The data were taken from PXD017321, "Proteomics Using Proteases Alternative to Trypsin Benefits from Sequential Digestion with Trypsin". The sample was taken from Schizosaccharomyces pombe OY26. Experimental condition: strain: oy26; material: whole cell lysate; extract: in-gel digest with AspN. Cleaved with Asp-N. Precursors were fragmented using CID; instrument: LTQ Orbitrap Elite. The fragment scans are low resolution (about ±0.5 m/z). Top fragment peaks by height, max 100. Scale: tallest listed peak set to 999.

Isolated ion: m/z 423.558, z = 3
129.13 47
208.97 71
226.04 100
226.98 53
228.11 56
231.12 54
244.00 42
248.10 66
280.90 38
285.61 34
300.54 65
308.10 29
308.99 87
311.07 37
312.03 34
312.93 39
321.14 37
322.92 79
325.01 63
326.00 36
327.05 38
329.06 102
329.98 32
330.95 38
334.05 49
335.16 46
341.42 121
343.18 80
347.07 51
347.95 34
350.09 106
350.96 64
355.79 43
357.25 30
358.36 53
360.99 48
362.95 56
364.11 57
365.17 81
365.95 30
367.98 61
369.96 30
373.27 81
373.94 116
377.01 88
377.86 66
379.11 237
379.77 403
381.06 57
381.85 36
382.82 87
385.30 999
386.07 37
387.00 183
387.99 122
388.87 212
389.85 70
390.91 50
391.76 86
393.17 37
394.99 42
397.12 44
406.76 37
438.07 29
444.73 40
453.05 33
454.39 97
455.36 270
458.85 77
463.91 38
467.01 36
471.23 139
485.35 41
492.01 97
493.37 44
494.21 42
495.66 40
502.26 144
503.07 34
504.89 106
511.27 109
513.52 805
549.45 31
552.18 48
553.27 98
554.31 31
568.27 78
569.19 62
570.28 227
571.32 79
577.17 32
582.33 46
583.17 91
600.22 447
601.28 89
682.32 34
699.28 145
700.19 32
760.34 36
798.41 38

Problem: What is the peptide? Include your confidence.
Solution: {"DKVQVVSKHND": 0.99}

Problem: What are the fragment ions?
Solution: 226.04 = b2-H2O, 244.00 = b2, 248.10 = y2, 341.42 = b9³⁺ or y6-H2O²⁺, 343.18 = b3, 350.09 = y6²⁺, 385.30 = y10³⁺ or y3, 471.23 = b4, 502.26 = b9-H2O²⁺, 511.27 = b9²⁺, 513.52 = y9²⁺, 553.27 = b5-NH3, 554.31 = b5-NH3 M+1, 570.28 = b5, 571.32 = b5 M+1, 583.17 = y5-NH3, 600.22 = y5, 601.28 = y5 M+1, 699.28 = y6, 700.19 = y6 M+1, 798.41 = y7